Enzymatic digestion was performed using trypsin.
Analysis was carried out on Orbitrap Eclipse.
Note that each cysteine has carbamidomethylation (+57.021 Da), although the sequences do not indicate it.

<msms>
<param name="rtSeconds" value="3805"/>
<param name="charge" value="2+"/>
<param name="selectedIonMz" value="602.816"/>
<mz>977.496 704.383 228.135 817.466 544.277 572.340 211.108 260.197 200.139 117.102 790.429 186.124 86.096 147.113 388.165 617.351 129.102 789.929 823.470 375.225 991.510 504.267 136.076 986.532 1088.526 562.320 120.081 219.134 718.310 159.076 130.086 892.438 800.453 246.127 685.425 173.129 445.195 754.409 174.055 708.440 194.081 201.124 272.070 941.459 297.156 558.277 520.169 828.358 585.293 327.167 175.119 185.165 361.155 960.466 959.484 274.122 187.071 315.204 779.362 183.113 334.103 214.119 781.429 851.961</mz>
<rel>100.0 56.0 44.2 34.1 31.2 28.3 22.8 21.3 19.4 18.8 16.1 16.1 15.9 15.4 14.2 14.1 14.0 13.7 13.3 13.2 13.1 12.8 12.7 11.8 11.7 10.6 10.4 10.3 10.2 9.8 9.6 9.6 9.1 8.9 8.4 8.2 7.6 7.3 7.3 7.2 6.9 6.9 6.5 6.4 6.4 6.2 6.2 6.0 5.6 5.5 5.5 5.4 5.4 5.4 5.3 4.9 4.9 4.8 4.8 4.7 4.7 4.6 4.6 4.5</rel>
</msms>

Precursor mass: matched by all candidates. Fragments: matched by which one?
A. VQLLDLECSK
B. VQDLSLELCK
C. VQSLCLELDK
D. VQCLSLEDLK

It's D: VQCLSLEDLK. Per candidate, the matched b and y ions number 3 for A, 3 for B, 6 for C and 10 for D.

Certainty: near certain
Annotation:
mz,ion
86.096,Imm-L/I
129.102,y1-H2O
130.086,y1-NH3
147.113,y1
173.129,int LS-CO
183.113,int LS-H2O
200.139,a2
201.124,int LS
211.108,b2-NH3
228.135,b2
246.127,int CL-CO
260.197,y2
274.122,int CL
361.155,int CLS
375.225,y3
388.165,b3
445.195,int SLED
504.267,y4
544.277,y9-H2O++
617.351,y5
704.383,y6
817.466,y7
959.484,y8-H2O
960.466,y8-NH3
977.496,y8
1088.526,y9-NH3